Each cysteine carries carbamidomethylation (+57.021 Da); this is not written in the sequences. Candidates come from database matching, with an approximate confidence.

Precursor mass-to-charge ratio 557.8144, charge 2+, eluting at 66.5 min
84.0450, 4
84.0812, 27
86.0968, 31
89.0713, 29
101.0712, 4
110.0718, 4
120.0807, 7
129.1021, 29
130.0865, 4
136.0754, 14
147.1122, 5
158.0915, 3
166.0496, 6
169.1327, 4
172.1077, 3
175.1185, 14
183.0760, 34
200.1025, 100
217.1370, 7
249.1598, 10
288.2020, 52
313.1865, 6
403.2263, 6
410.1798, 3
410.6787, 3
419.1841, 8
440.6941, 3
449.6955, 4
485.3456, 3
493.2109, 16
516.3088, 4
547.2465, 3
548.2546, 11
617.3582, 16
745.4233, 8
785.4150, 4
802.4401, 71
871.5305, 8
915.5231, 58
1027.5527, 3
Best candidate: AQIGQTLDIR, 99%
PTMs: none
Chemical formula: C47H83N15O16
Explained intensity: 66%
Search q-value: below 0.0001
From protein: DUF2577 domain-containing protein (BATR1942_06425, A0ABM5LWK1)
Protein positions: 14-23
Peak identities: y1 175.12; y2 288.20; y3 403.23; y4 516.31; y5 617.36; y6 745.42; y7 802.44; y8 915.52; b2 200.10; b3 313.19; y1-17 158.09; y7-17 785.42; b2-17 183.08; a2 172.11; imm(Q-17) 84.05; imm(L/I) 86.10; imm(Q) 101.07

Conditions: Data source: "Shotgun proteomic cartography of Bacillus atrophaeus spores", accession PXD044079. Species: Bacillus atrophaeus ATCC 9372. Conditions of this sample: strain: ATCC 9372; material: spores; extract: SDS-PAGE single band, trypsin digest. Protease for the digest: trypsin. MS instrument: Q Exactive HF.